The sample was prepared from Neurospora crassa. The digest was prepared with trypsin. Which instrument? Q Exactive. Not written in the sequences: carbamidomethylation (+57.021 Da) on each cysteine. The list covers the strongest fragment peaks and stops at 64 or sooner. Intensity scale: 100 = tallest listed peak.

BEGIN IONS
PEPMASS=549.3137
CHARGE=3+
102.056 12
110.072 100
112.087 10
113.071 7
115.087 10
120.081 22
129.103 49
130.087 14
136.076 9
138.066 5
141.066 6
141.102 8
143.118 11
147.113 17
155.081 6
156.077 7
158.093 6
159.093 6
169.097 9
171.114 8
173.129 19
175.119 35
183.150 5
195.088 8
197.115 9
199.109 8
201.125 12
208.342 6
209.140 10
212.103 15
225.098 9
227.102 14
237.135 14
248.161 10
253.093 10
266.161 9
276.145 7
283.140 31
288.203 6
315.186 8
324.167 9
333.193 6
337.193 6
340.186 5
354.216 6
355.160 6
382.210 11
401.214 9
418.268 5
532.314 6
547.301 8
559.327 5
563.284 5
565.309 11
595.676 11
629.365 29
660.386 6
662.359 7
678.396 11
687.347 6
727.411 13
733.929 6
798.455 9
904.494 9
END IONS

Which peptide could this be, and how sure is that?
IGLGHSLPELPNAVTK - 0.99

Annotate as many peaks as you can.
110.072 (immonium H), 129.103 (y1-H2O+), 283.140 (internal PNA), 629.365 (y6+), 147.113 (y1+), 130.087 (y1-NH3+), 102.056 (immonium E), 201.125 (y4-NH3++), 143.118 (a2+), 382.210 (internal PNAV), 565.309 (b6+), 678.396 (b7+), 248.161 (y2+), 904.494 (b9+), 171.114 (b2+), 315.186 (y6++), 547.301 (b6-H2O+), 660.386 (b7-H2O+), 532.314 (y5+), 340.186 (internal LPE), 418.268 (y4+)

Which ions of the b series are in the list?
b2, b6, b7 and b9.

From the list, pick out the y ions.
y1, y2, y4, y5 and y6.

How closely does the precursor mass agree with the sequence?
The calculated value is m/z 549.3139, and the resulting error is -0.4 ppm.